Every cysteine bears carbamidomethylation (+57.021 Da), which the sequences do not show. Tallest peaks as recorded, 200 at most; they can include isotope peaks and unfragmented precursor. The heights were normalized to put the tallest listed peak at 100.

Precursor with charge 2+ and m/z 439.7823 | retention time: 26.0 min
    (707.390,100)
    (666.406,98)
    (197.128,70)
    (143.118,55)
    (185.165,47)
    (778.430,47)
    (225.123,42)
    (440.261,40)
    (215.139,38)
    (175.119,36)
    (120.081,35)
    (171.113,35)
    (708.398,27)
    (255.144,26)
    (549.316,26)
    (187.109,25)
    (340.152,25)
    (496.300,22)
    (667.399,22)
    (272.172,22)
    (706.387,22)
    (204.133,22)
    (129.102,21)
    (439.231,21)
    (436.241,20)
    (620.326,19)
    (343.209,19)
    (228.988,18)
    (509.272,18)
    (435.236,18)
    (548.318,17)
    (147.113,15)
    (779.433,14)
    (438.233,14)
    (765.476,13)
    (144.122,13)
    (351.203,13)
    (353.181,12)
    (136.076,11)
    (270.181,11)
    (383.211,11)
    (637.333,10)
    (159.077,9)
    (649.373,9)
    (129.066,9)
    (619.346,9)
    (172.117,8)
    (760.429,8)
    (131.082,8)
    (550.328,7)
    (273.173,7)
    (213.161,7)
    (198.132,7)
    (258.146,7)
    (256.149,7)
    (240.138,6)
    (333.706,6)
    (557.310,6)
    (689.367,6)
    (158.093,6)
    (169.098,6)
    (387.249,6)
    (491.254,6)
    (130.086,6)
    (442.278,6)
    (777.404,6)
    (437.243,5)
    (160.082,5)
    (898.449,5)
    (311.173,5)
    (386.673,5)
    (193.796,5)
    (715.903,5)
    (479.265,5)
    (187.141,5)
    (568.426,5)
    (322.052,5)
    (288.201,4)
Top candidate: IVGIIHAR 0.95
Calculated mass: 877.5498 Da; Share of listed intensity explained: 19%; Backbone bonds with an ion: 6 of 7; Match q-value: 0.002; Measured neutral mass: 877.550 Da; Order not shown by the fragments: H6-A7
Annotation: {"158.093": "y1-17", "175.119": "y1", "185.165": "a2", "213.161": "b2", "240.138": "y4-17^2", "270.181": "b3", "333.706": "y6^2", "383.211": "y3", "496.300": "y4", "649.373": "y6-17", "666.406": "y6", "765.476": "y7"}

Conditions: Conditions of this sample: organism: Metallosphaera javensis; material: whole cells; treatment: none (host monoculture). The protease here was trypsin. Acquisition: HCD on Orbitrap Exploris 480.